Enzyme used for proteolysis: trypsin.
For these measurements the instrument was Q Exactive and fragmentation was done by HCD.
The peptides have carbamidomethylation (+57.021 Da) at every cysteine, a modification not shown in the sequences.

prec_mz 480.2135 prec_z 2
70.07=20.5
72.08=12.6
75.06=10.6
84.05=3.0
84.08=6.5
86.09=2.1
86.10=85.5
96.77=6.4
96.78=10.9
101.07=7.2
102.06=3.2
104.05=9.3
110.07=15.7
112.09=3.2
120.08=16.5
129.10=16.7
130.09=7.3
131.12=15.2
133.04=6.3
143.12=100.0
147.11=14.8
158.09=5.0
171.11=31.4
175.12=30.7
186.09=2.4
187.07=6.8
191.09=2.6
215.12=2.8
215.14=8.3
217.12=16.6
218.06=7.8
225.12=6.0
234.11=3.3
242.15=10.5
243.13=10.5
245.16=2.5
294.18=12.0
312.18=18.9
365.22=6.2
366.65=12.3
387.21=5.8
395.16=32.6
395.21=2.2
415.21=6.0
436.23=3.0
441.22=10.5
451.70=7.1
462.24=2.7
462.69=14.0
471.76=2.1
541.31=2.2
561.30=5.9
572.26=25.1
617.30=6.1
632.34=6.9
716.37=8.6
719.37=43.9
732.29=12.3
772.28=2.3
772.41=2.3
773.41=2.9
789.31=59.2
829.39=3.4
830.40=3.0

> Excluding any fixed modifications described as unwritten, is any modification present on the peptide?
None.

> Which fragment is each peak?
143.12 → a2
86.10 → imm. L/I
789.31 → y6
395.16 → y6++
171.11 → b2
175.12 → y1
572.26 → y4
312.18 → y2
110.07 → imm. H
366.65 → y5++
732.29 → y5
441.22 → y3
104.05 → imm. M
218.06 → internal-GC
451.70 → y7++
133.04 → imm. C(cam)
158.09 → y1-NH3
112.09 → imm. R-NH3
102.06 → imm. E
84.05 → imm. E-H2O

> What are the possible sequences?
GLGCMEHR (almost certain)

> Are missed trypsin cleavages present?
Missed sites: 0.

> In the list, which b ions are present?
b2.